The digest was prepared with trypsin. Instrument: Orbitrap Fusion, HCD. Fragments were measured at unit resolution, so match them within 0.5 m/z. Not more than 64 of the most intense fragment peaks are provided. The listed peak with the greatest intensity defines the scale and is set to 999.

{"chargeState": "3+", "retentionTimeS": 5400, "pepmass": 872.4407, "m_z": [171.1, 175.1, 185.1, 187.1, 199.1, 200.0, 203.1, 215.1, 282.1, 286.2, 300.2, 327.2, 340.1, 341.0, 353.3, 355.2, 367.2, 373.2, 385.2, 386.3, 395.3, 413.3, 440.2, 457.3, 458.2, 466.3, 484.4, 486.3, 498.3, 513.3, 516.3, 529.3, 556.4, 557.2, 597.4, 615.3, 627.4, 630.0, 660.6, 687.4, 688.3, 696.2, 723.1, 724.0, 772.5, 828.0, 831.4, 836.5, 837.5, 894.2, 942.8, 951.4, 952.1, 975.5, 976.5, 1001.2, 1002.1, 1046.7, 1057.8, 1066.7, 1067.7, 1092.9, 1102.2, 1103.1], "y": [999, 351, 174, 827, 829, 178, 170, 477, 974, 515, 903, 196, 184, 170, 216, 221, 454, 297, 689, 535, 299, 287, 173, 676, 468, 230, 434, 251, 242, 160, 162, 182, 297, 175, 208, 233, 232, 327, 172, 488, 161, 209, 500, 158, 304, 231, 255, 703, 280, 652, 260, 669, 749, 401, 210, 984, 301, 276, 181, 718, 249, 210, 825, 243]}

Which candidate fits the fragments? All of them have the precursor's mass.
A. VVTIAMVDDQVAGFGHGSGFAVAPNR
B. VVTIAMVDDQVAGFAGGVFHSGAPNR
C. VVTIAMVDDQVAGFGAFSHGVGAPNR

Result: A, VVTIAMVDDQVAGFGHGSGFAVAPNR. Totals of matched b and y ions: 21 for A, 17 for B and 19 for C.

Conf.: very high, 99%
Peak identities:
- a2+, 171.1
- y1+, 175.1
- b2+, 199.1
- b3+, 300.2
- b4-H2O+, 395.3
- b4+, 413.3
- y4+, 457.3
- b5-H2O+, 466.3
- b5+, 484.4
- y5+, 556.4
- b6-H2O+, 597.4
- b6+, 615.3
- y6+, 627.4
- y14++, 687.4
- y15++, 723.1
- y16++, 772.5
- y8+, 831.4
- y17++, 836.5
- y18++, 894.2
- y19++, 951.4
- y10+, 975.5
- y10+ M+1, 976.5
- y20++, 1001.2
- y21++, 1066.7
- y22++, 1102.2